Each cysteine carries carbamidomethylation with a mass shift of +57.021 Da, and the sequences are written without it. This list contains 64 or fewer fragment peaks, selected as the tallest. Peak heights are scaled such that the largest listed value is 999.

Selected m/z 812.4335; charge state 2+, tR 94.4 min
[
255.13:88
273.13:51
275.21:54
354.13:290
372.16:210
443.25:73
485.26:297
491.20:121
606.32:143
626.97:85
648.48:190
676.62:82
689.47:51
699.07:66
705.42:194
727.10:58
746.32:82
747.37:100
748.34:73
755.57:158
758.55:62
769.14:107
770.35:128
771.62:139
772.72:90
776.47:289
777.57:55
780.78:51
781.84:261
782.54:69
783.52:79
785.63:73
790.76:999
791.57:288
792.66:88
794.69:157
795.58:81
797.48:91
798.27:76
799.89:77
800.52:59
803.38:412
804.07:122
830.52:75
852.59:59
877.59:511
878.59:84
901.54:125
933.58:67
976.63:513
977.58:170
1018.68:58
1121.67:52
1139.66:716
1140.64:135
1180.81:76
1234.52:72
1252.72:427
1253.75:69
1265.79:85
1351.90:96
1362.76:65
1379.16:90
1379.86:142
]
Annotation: y10 at 1139.66 | y9 at 976.63 | y8 at 877.59 | y11 at 1252.72 | p-H2O++ at 803.38 | b5 at 485.26 | b4-H2O at 354.13 | y7 at 776.47 | b4 at 372.16 | y6 at 705.42 | b6 at 648.48 | y9 M+1 at 977.58 | y14++ at 755.57 | y5 at 606.32 | y10 M+1 at 1140.64 | b9-H2O at 901.54 | y4 at 491.20 | b7 at 747.37 | y12 at 1351.90 | b3-H2O at 255.13 | y11++ at 626.97 | y8 M+1 at 878.59 | y12++ at 676.62 | b8-H2O at 830.52 | y11 M+1 at 1253.75 | y7-H2O at 758.55 | b10 at 1018.68 | y13++ at 727.10 | y7 M+1 at 777.57 | y2 at 275.21 | y10-H2O at 1121.67 | b3 at 273.13
Top hit: (+43.01)-AGTVLYVTAVDTDKK
Estimated confidence: 85%
Mods: carbamylation on the N-terminus; Monoisotopic mass: 1622.8516 Da; Bonds covered: 12 of 14; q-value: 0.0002; Order not fixed by the main ion series: T12-D13

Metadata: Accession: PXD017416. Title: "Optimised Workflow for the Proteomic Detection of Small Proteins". The specimen is from Bacillus subtilis subsp. subtilis str. 168. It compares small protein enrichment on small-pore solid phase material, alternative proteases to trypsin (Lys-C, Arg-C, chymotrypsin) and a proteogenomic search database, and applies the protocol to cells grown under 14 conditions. Conditions of this sample: strain: 168 trp+; material: cells; extract: Lys-C digest; method: LTQ Orbitrap Elite, CID. Proteolytic enzyme: trypsin. These are CID spectra. Low-resolution MS/MS; allow 0.5 m/z on fragment masses.